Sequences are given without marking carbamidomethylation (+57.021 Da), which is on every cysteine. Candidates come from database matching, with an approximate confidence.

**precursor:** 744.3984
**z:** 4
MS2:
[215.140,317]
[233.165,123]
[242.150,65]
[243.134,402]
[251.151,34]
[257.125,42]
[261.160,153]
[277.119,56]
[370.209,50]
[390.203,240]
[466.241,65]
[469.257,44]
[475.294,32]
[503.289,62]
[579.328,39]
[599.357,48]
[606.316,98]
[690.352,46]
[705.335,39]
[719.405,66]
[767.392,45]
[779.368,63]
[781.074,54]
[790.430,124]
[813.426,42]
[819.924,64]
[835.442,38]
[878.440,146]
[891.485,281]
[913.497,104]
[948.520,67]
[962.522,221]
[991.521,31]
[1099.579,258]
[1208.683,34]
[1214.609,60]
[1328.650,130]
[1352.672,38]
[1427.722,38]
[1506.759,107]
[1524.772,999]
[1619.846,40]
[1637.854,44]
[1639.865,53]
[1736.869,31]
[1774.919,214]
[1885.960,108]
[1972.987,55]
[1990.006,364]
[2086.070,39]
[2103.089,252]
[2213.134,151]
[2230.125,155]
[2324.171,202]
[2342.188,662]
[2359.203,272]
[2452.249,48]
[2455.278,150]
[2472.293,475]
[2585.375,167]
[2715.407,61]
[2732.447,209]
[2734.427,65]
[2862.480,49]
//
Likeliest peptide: IEFLIQQLSQHLPVNDHATALHFFR - 99%
Mods: none | Formula: C138H208N38O36 | Monoisotopic mass: 2973.5613 Da | Precursor mass error: +1.1 ppm | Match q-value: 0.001 | Precursor neutral mass: 2973.564 Da | Order taken from the database: I1-E2, S9-Q10, F23-R25
Fragment matches: a2 (215.140); int(FL-CO) (233.165); int(IQ) (242.150); b2 (243.134); int(HL) (251.151); int(QQ) (257.125); int(FL) (261.160); int(EF) (277.119); int(IQQ) (370.209); b3 (390.203); int(LSQH) (466.241); y3 (469.257); a4 (475.294); b4 (503.289); y4 (606.316); y5 (719.405); y6 (790.430); y7 (891.485); y8 (962.522); y9 (1099.579); y10 (1214.609); y11 (1328.650); y12 (1427.722); y13-H2O (1506.759); y13 (1524.772); y14-H2O (1619.846); y14 (1637.854); y15 (1774.919); y16-NH3 (1885.960); y17-NH3 (1972.987); y17 (1990.006); y18-NH3 (2086.070); y18 (2103.089); y19-H2O (2213.134); y20-NH3 (2342.188); y20 (2359.203); y21-NH3 (2455.278); y21 (2472.293); y22 (2585.375); y23-NH3 (2715.407); y23 (2732.447)

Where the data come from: The analysed material came from Enterobacter cloacae. The sample: strain: ATCC 23355; material: cell lysate; extract: streptavidin enrichment of click-labelled proteins. Proteins were cut into peptides with trypsin. Run on Q Exactive Plus. The software merged each recognised isotope cluster into one peak at charge 1.